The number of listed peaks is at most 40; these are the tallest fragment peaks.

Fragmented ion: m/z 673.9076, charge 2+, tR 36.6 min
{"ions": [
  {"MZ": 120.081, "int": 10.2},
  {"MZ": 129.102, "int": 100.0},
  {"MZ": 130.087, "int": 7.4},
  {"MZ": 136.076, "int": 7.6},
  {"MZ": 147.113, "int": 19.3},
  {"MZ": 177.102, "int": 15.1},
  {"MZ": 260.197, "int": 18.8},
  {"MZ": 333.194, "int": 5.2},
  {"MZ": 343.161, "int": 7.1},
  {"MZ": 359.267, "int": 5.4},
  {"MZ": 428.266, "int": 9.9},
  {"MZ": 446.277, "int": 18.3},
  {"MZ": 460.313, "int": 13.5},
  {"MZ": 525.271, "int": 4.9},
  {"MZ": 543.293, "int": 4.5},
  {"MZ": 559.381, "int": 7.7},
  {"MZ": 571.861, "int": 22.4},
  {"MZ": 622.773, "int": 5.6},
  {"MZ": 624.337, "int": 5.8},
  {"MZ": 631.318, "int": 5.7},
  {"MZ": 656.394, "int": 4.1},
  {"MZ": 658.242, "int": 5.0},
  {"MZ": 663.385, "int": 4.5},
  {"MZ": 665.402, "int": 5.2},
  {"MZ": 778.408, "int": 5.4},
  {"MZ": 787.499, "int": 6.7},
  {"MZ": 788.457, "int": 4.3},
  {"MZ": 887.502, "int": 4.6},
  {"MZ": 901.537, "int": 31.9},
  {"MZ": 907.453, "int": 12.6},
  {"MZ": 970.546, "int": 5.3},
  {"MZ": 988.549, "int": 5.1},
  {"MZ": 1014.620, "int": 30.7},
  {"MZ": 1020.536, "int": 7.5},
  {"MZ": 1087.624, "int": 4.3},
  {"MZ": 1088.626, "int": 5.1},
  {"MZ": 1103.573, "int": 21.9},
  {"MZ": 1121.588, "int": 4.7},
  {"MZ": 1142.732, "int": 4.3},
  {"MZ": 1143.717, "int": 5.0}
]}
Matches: {"GFKLNDIVTVLK": "very strong, 99%"}
Molecular formula: C63H107N15O17 | Precursor error: +2.8 ppm | Backbone bonds with an ion: 9 of 11 | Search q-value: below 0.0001 | Precursor neutral mass: 1345.801 Da | Residues whose order the peaks leave open: G1-F2, D6-I7
Fragment ions:
immonium F 120.081
y1-H2O 129.102
y1-NH3 130.087
y1 147.113
a2 177.102
y2 260.197
b3 333.194
int. LND 343.161
y3 359.267
b4-H2O 428.266
b4 446.277
y4 460.313
b5-NH3 543.293
y5 559.381
y10++ 571.861
y7 787.499
b8 887.502
y8 901.537
b9-H2O 970.546
b9 988.549
y9 1014.620
b10 1087.624
b10 isotope 1088.626

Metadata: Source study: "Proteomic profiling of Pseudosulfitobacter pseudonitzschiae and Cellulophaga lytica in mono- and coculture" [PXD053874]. Species listed for the study: Cellulophaga lytica and Pseudosulfitobacter pseudonitzschiae. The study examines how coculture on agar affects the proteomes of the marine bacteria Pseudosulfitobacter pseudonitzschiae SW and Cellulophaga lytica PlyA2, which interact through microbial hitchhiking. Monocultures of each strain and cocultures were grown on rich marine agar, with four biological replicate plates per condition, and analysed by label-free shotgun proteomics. Protein digestion was performed with trypsin. Instrument = Orbitrap Exploris 480; fragmentation = HCD.